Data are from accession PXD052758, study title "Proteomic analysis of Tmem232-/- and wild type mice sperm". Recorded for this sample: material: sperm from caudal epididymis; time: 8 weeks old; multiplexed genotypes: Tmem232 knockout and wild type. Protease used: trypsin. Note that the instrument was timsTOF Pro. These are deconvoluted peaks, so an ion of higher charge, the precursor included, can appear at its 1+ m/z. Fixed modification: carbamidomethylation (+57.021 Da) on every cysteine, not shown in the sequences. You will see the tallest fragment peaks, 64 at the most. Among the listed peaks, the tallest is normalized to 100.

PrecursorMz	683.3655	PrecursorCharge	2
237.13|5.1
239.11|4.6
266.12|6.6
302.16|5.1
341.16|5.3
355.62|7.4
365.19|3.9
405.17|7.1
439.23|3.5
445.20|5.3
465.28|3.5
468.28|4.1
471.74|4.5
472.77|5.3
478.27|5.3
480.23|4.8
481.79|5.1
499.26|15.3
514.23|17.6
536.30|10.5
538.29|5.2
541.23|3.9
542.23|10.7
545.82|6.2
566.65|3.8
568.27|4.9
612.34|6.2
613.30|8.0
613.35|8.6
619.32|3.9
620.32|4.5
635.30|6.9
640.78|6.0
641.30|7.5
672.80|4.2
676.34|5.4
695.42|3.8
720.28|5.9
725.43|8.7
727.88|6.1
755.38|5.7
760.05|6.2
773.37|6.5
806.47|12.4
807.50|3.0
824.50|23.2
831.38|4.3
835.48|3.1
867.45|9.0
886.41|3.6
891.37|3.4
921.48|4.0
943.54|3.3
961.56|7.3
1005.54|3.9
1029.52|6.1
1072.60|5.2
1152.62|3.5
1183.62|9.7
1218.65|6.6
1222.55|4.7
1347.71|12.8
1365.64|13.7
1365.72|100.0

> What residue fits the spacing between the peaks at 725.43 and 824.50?
The separation is 99.07, consistent with valine (V) at residue mass 99.07.

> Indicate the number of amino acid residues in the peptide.
Peptide length = 12 residues.

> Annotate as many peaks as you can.
365.19 [internal-QHV], 405.17 [b3], 465.28 [internal-LLHT], 472.77 [y9-17^2], 478.27 [internal-QHVL], 499.26 [y5], 536.30 [y10-18^2], 542.23 [b4], 612.34 [y6], 641.30 [b5], 725.43 [y7], 806.47 [y8-18], 824.50 [y8], 943.54 [y9-18], 961.56 [y9], 1072.60 [y10-17], 1218.65 [y11], 1365.72 [precursor]

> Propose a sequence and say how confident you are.
1. FEQHVLLHTGGK [very high, 99%]

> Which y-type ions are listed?
y5, y6, y7, y8, y9 and y11.

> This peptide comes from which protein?
Fatty acid synthase (Fasn, P19096), residues 1721 to 1732.